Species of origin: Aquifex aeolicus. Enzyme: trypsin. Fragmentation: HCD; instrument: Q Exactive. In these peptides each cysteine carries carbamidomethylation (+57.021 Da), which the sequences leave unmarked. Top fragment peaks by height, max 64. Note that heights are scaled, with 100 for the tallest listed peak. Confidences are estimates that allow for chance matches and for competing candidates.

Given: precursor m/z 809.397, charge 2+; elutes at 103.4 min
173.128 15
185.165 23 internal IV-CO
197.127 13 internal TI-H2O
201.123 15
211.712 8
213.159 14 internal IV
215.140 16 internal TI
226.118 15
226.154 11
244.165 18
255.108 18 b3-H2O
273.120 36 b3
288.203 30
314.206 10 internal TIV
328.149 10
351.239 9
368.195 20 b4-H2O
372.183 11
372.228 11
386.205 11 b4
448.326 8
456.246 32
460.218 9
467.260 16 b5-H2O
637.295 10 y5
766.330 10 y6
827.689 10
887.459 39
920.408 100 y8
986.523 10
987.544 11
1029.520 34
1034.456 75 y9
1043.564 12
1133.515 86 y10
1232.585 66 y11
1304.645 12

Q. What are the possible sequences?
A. GNTIVVNPGEFEEGR
Confidence: 0.99

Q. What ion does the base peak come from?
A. m/z 920.408: y8, the last 8 residues (PGEFEEGR), charge 1+.

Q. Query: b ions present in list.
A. b3 and b4.

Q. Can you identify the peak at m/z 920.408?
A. The ion at m/z 920.408 is y8, corresponding to the last 8 residues (PGEFEEGR), charge 1+.

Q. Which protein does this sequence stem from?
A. Metallophosphoesterase TT1561-like domain-containing protein (aq_1956, O67769), residues 229 to 243.